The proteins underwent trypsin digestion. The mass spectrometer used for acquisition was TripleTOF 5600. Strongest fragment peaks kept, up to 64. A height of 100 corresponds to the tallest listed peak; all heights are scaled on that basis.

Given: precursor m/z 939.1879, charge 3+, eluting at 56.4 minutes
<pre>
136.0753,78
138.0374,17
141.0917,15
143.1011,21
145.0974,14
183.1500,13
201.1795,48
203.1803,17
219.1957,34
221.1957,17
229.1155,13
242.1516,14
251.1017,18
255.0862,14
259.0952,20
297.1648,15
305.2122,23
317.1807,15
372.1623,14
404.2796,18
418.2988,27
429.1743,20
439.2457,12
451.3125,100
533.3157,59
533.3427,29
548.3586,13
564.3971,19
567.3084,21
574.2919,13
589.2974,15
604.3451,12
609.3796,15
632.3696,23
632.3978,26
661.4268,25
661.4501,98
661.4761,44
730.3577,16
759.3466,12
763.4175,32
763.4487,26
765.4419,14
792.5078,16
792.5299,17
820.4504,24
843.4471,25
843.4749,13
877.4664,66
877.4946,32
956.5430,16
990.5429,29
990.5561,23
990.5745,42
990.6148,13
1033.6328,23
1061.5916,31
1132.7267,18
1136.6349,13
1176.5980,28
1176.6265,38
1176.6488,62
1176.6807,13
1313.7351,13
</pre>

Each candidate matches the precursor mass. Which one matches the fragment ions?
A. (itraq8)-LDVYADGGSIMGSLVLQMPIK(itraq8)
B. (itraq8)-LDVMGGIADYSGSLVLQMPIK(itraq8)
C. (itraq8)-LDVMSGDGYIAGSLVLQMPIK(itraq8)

B, which is (itraq8)-LDVMGGIADYSGSLVLQMPIK(itraq8). Looking at matched b and y ions, we get 9 for A, 15 for B and 10 for C.

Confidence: secure
Fragment ions:
451.3125: y1
564.3971: y2
661.4501: y3
792.5078: y4
1033.6328: y6
1132.7267: y7
418.2988: b1
533.3157: b2
632.3978: b3
763.4175: b4
820.4504: b5
877.4664: b6
990.5561: b7
1061.5916: b8
1176.6265: b9
251.1017: int. YS
136.0753: immonium Y
305.2122: tag ion